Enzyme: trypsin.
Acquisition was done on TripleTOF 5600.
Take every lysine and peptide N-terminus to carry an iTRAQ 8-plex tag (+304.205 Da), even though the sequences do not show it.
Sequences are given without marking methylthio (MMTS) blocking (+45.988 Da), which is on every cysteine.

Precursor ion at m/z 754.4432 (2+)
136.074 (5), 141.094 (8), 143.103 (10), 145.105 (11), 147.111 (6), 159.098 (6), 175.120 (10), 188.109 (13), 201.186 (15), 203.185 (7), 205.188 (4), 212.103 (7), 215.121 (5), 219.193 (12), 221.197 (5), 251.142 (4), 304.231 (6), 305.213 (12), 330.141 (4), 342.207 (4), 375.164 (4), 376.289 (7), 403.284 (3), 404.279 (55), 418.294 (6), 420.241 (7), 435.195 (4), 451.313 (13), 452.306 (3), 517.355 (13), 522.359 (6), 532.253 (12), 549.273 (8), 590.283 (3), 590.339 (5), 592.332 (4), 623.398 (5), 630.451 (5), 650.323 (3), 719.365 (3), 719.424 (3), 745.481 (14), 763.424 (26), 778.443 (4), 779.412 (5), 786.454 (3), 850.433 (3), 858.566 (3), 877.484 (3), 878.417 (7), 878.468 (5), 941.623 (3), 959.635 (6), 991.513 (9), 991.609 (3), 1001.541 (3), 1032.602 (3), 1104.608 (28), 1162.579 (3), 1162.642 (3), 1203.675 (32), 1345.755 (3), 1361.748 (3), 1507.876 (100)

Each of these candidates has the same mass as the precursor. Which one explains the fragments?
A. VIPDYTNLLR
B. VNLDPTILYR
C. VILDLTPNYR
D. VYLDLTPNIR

It's C: VILDLTPNYR. Compare the matched b and y ions: 5 for A, 4 for B, 11 for C and 3 for D.

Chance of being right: 99%
Ions assigned:
| m/z | ion |
|---|---|
| 175.120 | y1 |
| 549.273 | y4 |
| 650.323 | y5 |
| 763.424 | y6 |
| 991.513 | y8 |
| 1104.608 | y9 |
| 404.279 | b1 |
| 517.355 | b2 |
| 630.451 | b3 |
| 745.481 | b4 |
| 858.566 | b5 |
| 435.195 | y3-NH3 |
| 532.253 | y4-NH3 |
| 376.289 | a1 |
| 1507.876 | precursor |
| 375.164 | int(PNY) |
| 136.074 | immonium Y |
| 305.213 | tag ion |